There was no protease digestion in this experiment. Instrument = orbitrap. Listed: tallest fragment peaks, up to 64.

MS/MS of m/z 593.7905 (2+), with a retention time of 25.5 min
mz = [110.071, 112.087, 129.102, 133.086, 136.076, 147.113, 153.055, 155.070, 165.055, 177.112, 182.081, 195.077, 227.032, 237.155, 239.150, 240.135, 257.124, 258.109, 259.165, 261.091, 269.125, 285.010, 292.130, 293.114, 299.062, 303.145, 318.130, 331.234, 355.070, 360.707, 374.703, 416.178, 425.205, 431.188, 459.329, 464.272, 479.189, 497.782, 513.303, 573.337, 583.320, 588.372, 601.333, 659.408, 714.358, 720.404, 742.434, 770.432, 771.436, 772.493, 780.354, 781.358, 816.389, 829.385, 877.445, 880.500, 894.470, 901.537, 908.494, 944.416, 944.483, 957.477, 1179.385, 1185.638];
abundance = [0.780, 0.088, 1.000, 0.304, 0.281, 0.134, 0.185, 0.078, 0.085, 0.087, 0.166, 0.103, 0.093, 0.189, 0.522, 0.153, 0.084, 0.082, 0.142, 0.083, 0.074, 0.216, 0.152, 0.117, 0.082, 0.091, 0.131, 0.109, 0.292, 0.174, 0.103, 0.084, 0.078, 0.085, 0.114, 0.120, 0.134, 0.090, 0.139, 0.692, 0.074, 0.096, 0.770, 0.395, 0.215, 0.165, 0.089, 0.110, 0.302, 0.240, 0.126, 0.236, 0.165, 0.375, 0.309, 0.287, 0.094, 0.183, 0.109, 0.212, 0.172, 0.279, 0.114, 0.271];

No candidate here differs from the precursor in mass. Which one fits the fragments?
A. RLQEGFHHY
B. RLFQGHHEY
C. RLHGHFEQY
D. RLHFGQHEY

Option C, RLHGHFEQY. For the b and y ions, the match counts are 1 for A, 1 for B, 5 for C and 1 for D.

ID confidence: 99%
Fragment ions: immonium H at 110.071, b5 at 601.333, a5 at 573.337, b7 at 877.445, immonium Y at 136.076, y1 at 182.081, y2-H2O at 292.130, b4 at 464.272, y2-NH3 at 293.114, b6(2+) at 374.703, immonium R-NH3 at 112.087, b5-H2O at 583.320
Likely also present: ASQEIAEKALK (2+, m/z 594.33): y1 at 147.113, y3 at 331.234, b4 at 416.178, y4 at 459.329, y5 at 588.372, y6 at 659.408, y7 at 772.493, y8 at 901.537